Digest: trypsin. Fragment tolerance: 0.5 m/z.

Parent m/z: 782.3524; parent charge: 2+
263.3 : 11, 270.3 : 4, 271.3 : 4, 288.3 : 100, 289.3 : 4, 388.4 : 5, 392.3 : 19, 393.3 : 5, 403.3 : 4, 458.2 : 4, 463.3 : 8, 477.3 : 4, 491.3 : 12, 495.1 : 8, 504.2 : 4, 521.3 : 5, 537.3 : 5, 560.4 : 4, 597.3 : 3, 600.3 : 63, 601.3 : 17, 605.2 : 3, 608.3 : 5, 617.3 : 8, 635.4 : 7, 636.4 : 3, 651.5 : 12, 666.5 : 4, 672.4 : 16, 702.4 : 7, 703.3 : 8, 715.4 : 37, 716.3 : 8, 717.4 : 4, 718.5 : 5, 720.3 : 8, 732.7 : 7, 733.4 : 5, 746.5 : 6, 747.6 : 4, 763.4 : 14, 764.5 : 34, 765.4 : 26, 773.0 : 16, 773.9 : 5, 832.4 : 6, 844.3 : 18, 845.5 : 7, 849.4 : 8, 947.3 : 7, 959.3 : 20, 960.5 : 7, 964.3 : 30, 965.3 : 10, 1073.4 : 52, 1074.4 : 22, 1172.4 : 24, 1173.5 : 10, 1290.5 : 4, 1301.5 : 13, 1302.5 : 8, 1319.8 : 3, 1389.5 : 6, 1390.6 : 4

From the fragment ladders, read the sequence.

The precursor has m/z 782.3524 and charge 2+, which gives a neutral mass of 1562.690 Da.

y series, reading in from the C-terminus, initial value water plus a proton (19.018):
y(n) 600.3: +581.3 = an unread stretch
y(n) 715.4: +115.1 = D
y(n) 844.3: +128.9 = E
y(n) 959.3: +115.0 = D
y(n) 1073.4: +114.1 = N
y(n) 1172.4: +99.0 = V
y(n) 1301.5: +129.1 = E
Between the last y ion and the whole peptide (MH+): 262.2 = a mass that would fit D + F, or D + M(+15.99), or M + M, or V + Y

b series | from N-terminus | start H+ (1.007):
b2 263.3: +262.3 = a mass that would fit D + F, or D + M(+15.99), or M + M, or V + Y
b3 392.3: +129.0 = E
b4 491.3: +99.0 = V
b5 605.2: +113.9 = N
b6 720.3: +115.1 = D
b7 849.4: +129.1 = E
b8 964.3: +114.9 = D
b(n) 1290.5: +326.2 = possibly Y + Y
b(n) 1389.5: +99.0 = V
How far from the last b ion to MH+ minus water? 156.2 = R

Combined: {262.3}EVNDED{326.2}VR. These steps give only the mass of each gap.

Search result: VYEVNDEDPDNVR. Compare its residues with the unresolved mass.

262.3: VY, 262.132 by calculation
326.2: PDN, 326.123 by calculation
Whole peptide: calculated 1562.685 Da, measured 1562.690.

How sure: 0.99
Fragment ions: 600.3 y5 | 715.4 y6 +D | 844.3 y7 +E | 959.3 y8 +D | 1073.4 y9 +N | 537.3 y9^2+ | 1172.4 y10 +V | 1301.5 y11 +E | 651.5 y11^2+ | 263.3 b2 +VY | 392.3 b3 +E | 491.3 b4 +V | 605.2 b5 +N | 720.3 b6 +D | 849.4 b7 +E | 964.3 b8 +D | 1290.5 b11 +PDN | 1389.5 b12 +V | 702.4 b6-18 | 703.3 b6-17 | 832.4 b7-17 | 947.3 b8-17 | 463.3 a4 | 393.3 b3 iso1 | 601.3 y5 iso1 | 716.3 y6 iso1 | 845.5 y7 iso1 | 960.5 y8 iso1 | 965.3 b8 iso1 | 1074.4 y9 iso1 | 1173.5 y10 iso1 | 1302.5 y11 iso1 | 1390.6 b12 iso1